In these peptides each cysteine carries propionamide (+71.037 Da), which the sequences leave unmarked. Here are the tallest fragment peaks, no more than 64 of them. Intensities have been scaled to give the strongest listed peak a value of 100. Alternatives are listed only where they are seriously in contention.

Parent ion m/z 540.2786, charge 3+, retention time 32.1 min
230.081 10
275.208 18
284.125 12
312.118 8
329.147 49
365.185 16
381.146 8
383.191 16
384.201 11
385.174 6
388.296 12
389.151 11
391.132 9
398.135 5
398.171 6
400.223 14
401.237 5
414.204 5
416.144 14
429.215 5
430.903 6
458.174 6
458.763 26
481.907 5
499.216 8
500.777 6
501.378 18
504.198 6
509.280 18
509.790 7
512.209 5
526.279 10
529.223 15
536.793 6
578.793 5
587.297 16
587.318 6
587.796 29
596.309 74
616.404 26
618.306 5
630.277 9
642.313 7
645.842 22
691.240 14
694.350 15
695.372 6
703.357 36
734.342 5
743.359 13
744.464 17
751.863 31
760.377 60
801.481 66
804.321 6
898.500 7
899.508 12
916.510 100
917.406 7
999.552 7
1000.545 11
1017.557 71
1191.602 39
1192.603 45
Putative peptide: VNDVCTN(+0.98)GQDLIKK
How sure: 99%
PTMs: deamidation on N7
Molecular formula: C67H115N19O25S
Theoretical neutral mass: 1617.8032 Da
Intensity explained: 75%
Species: Homo sapiens
Precursor neutral mass: 1617.814 Da
Residues the ladder does not order: none
Interpreted peaks:
| m/z | ion |
|---|---|
| 916.510 | y8 |
| 596.309 | y10^2 |
| 1017.557 | y9 |
| 801.481 | y7 |
| 760.377 | y13^2 |
| 329.147 | b3 |
| 1192.603 | y10 13C |
| 1191.602 | y10 |
| 703.357 | y12^2 |
| 751.863 | y13-NH3^2 |
| 587.796 | y10-NH3^2 |
| 616.404 | y5 |
| 458.763 | y8^2 |
| 645.842 | y11^2 |
| 275.208 | y2 |
| 501.378 | y4 |
| 509.280 | y9^2 |
| 744.464 | y6 |
| 587.297 | y10-H2O^2 |
| 694.350 | y12-H2O^2 |
| 416.144 | internal-N(+0.98)GQD |
| 388.296 | y3 |
| 389.151 | internal-DVC |
| 1000.545 | y9-NH3 |
| 391.132 | internal-CTN(+0.98) |
| 312.118 | b3-NH3 |
| 999.552 | y9-H2O |
| 898.500 | y8-H2O |
| 500.777 | y9-NH3^2 |

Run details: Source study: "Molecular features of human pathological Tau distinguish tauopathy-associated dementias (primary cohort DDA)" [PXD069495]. The sample is from Homo sapiens. Conditions of this sample: material: cerebral cortex; clinical group: Alzheimer disease; extract: sarkosyl-insoluble fraction. Digestion enzyme: trypsin. Note that the instrument was timsTOF Pro.